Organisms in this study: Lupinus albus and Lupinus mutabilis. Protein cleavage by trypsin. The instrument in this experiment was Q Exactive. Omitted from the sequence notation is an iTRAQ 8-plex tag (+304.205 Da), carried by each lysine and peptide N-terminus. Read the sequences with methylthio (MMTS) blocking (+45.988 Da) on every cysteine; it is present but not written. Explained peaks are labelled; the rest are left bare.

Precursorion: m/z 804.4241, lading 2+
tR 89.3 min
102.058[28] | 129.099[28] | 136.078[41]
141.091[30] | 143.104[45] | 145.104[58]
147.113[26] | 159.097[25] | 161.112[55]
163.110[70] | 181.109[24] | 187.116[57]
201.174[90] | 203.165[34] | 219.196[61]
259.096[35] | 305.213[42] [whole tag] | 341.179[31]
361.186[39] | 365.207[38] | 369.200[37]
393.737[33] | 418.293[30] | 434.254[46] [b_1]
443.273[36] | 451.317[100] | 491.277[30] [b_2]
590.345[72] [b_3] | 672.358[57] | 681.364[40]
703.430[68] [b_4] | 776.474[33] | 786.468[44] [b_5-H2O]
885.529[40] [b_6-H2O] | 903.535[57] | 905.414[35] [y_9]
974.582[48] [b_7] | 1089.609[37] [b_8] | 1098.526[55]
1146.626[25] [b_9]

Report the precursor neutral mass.
1606.834 Da, the result of (m/z minus 1.00728) times 2.

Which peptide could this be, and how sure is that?
* EGVITVADGNTLD (prob. 99%)

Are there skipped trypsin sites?
No missed sites.

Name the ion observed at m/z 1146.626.
Ion: b_9. m/z: 1146.626. Corresponds to the first 9 residues (EGVITVADG), charge 1+.

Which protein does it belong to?
Putative chaperonin Cpn60/TCP-1 family, groEL-like apical domain, groEL-like equatorial (Lalb_Chr04g0263211, A0A6A4QP63, Lupinus albus), residues 202 to 214 (not unique: other genes encoding it, 1).

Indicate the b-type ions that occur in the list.
b1, b2, b3, b4, b7, b8 and b9.